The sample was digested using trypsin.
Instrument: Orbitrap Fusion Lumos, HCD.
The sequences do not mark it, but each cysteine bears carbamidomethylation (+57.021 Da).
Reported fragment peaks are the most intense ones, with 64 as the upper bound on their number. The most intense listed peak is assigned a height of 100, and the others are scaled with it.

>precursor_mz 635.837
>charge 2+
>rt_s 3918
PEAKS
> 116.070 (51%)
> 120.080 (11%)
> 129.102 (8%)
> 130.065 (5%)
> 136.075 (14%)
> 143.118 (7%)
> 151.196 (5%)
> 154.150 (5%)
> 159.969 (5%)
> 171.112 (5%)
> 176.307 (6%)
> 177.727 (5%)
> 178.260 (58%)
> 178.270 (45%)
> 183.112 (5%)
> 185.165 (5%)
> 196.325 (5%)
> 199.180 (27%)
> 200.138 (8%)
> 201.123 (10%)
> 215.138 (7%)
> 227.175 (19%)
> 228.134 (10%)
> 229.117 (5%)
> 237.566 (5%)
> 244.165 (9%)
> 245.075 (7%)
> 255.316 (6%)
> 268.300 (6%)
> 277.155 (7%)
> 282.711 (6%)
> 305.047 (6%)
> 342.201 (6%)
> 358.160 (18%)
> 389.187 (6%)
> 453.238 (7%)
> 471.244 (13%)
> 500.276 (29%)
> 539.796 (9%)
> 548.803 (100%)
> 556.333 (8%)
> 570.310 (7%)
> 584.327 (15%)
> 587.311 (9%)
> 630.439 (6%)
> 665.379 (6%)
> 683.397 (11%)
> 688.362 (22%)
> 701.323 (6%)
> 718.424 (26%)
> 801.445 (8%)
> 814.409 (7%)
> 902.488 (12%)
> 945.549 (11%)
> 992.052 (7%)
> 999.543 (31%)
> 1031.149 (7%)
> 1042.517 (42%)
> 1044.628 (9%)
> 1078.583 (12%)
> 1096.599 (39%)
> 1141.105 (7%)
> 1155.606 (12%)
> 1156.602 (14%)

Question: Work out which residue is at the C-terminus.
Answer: Proline, symbol P.

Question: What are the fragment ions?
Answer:
y1 116.070
b2 277.155
b6 701.323
b7 814.409
b9 1042.517
b10 1155.606
y8-H2O++ 453.238
imm Y 136.075
b10 M+1 1156.602

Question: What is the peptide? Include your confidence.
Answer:
- LYAEHSLLDLP, probability 0.98
Further peaks fit a co-eluting peptide: LLEDLVQPPTITQQSPK (3+), giving b2 227.175, y2 244.165, b4 471.244, b5 584.327, y5 587.311, b6 683.397, y6 688.362, y7 801.445, y8 902.488, y9 999.543, y10 1096.599